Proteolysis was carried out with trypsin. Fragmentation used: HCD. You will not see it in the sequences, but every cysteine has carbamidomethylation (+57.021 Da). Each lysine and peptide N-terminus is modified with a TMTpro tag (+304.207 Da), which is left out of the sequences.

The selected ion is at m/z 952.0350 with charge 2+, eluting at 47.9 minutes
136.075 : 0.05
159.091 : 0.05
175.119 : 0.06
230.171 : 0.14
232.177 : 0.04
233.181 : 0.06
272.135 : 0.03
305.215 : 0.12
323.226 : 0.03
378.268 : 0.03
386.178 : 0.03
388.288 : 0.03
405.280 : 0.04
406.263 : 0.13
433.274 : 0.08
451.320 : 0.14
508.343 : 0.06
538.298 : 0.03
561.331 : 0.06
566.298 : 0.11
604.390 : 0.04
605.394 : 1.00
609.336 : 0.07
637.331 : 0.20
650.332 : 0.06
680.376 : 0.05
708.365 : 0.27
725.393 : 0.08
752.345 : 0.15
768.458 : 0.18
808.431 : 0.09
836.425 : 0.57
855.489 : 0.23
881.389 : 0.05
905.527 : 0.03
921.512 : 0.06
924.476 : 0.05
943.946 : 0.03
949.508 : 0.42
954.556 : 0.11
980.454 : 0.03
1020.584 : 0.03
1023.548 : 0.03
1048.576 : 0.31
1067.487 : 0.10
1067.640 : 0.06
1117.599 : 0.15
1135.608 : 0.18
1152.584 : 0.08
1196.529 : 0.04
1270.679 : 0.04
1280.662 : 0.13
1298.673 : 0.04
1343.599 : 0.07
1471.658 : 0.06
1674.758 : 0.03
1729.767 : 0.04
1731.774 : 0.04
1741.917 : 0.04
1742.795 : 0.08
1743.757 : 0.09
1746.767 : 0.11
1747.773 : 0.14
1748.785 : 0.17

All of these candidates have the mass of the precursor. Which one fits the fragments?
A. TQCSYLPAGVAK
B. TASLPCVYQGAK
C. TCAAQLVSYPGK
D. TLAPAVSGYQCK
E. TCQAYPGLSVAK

Answer: C
Matches among the b and y ions: 2 for A, 2 for B, 16 for C, 2 for D and 3 for E.

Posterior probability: 0.99
Fragment ions:
- 136.075: Y immonium
- 305.215: intact tag
- 378.268: a1
- 406.263: b1
- 451.320: y1
- 508.343: y2
- 538.298: a2
- 566.298: b2
- 605.394: y3
- 609.336: a3
- 637.331: b3
- 680.376: a4
- 708.365: b4
- 768.458: y4
- 808.431: a5
- 836.425: b5
- 855.489: y5
- 921.512: a6
- 949.508: b6
- 954.556: y6
- 1020.584: a7
- 1048.576: b7
- 1067.640: y7
- 1117.599: b8-H2O
- 1135.608: b8
- 1270.679: a9
- 1280.662: b9-H2O
- 1298.673: b9
Apparently also in the isolation window: QQFESVEWYNNR/2 at m/z 952.47, with y1 175.119, b2 561.331, y5 752.345, y6 881.389, b5 924.476, y7 980.454, b6 1023.548, y8 1067.487, b7 1152.584, y9 1196.529, y10 1343.599, y11 1471.658